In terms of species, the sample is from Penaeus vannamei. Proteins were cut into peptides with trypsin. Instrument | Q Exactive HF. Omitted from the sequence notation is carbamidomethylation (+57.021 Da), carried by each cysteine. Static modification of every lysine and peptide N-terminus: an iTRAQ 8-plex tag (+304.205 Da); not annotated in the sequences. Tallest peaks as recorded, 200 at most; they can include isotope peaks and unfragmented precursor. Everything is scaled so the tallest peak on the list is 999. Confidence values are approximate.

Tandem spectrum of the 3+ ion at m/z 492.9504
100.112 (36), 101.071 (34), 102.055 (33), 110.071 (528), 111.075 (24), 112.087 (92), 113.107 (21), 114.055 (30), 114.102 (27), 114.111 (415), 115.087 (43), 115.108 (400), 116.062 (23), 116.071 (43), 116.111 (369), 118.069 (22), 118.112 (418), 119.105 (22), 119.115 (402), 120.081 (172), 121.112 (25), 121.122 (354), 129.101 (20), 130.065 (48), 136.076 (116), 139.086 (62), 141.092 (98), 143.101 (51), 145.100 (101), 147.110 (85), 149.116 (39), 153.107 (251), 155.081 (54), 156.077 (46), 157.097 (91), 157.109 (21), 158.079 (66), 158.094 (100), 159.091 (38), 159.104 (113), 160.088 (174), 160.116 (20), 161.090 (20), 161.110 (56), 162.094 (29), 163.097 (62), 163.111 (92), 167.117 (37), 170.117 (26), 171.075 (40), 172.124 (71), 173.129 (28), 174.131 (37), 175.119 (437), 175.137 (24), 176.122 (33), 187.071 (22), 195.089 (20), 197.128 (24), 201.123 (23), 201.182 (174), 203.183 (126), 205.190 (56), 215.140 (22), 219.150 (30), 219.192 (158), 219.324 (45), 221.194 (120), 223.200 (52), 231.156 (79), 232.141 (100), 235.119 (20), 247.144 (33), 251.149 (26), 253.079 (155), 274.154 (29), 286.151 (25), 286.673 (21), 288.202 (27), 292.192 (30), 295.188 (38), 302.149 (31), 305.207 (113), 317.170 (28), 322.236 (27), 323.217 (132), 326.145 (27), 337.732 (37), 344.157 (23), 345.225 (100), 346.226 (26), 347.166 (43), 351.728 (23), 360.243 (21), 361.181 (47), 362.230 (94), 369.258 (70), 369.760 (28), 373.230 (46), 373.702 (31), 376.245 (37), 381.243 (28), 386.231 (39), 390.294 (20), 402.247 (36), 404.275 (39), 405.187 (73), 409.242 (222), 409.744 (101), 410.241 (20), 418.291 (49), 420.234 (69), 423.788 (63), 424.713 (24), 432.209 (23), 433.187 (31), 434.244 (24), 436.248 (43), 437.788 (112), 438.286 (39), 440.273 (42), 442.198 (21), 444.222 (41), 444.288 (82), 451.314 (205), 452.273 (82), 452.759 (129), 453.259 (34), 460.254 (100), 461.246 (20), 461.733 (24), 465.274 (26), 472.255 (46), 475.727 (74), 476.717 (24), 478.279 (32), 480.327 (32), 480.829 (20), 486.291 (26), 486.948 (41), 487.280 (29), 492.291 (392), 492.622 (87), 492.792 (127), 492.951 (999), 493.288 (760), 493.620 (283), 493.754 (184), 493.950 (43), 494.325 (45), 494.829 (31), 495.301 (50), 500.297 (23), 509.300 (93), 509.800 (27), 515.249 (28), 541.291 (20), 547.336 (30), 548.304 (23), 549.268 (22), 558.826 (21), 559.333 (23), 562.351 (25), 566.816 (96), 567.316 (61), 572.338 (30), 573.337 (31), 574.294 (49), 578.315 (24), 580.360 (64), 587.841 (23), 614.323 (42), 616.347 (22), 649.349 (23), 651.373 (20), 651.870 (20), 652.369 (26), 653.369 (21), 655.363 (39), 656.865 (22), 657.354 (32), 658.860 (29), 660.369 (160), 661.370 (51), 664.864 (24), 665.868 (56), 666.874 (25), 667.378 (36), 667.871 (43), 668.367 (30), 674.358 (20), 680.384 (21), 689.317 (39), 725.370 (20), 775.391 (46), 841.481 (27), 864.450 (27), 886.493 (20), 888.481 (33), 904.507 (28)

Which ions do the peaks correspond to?
492.951 is parent+++, 493.288 is parent+++ isotope, 175.119 is y1, 118.112 is reporter ion, 114.111 is reporter ion, 119.115 is reporter ion, 115.108 is reporter ion, 116.111 is reporter ion, 121.122 is reporter ion, 493.620 is parent+++ 2nd isotope, 409.242 is b4++, 660.369 is y6, 452.759 is b5++, 409.744 is b4++ isotope, 158.094 is y1-NH3, 460.254 is y4, 509.300 is b6++, 112.087 is immonium R-NH3, 231.156 is b1++, 661.370 is y6 isotope, 361.181 is y3, 775.391 is y7, 493.950 is parent+++ 3rd isotope, 486.948 is parent-H2O+++, 295.188 is b2++, 101.071 is immonium Q, 453.259 is b5++ isotope, 102.055 is immonium E, 176.122 is y1 isotope, 888.481 is y8, 573.337 is y5, 572.338 is b2-NH3, 487.280 is parent-H2O+++ isotope, 904.507 is b5, 509.800 is b6++ isotope, 114.102 is reporter ion, 286.151 is y2-H2O, 121.112 is reporter ion, 351.728 is b3++, 344.157 is y3-NH3, 500.297 is b6-H2O++, 559.333 is b7++ isotope, 119.105 is reporter ion, 558.826 is b7++, 113.107 is reporter ion, 157.109 is y1-H2O, 286.673 is b2-NH3++, 886.493 is b5-H2O

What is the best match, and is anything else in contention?
RQLDSIVGER - 0.99

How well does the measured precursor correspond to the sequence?
The mass error is -4.7 ppm, as the calculated m/z is 492.9527.

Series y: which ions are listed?
y1, y3, y4, y5, y6, y7 and y8.

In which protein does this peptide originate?
Keratin, type II cytoskeletal 5 (KRT5, P13647, Homo sapiens), residues 228 to 237; the same sequence is also encoded elsewhere (other genes: 1).

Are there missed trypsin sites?
No cut occurred after R1, so the count is 1.